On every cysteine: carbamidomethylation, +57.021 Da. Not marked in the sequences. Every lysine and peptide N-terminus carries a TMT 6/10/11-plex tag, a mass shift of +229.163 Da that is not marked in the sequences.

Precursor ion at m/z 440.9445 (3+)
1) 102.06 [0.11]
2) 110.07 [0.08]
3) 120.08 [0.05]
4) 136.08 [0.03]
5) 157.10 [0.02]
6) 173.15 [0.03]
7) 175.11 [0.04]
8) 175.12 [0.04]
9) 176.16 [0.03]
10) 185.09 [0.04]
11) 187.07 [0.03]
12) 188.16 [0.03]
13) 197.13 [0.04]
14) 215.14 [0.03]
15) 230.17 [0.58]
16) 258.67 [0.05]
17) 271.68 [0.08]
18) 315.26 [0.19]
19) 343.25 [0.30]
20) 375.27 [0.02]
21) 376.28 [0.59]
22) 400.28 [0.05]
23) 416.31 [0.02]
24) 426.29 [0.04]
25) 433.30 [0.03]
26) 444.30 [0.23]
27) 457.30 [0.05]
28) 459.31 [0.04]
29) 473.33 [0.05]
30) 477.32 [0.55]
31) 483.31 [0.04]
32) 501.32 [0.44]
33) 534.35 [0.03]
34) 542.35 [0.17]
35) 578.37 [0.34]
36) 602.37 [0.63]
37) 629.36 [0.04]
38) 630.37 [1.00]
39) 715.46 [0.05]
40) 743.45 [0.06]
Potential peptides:
1. ITGEITTK: firm, 99%
Modified residues: only the fixed ones
Chemical formula: C53[13C]8H107N11[15N]2O18
Mass error: +3.8 ppm
Explained intensity: 85%
Cleavages seen: 7 of 7
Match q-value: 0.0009
Measured neutral mass: 1319.812 Da
Peak identities:
376.28	y1 +K
477.32	y2 +T
578.37	y3 +T
343.25	b1 +I
444.30	b2 +T
501.32	b3 +G
630.37	b4 +E
743.45	b5 +I
459.31	y2-H2O
426.29	b2-H2O
483.31	b3-H2O
315.26	a1
416.31	a2
473.33	a3
602.37	a4
715.46	a5
187.07	internal GE
197.13	internal IT-H2O
215.14	internal IT
102.06	immonium E
230.17	whole tag

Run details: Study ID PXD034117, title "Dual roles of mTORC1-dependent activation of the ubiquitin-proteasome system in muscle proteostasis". Source organism: Mus musculus. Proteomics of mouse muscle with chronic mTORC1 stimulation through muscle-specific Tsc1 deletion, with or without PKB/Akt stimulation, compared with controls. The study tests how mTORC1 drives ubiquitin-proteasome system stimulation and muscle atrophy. Conditions of this sample: material: skeletal muscle. Enzymatic digestion was performed using trypsin. Data acquired on Q Exactive HF.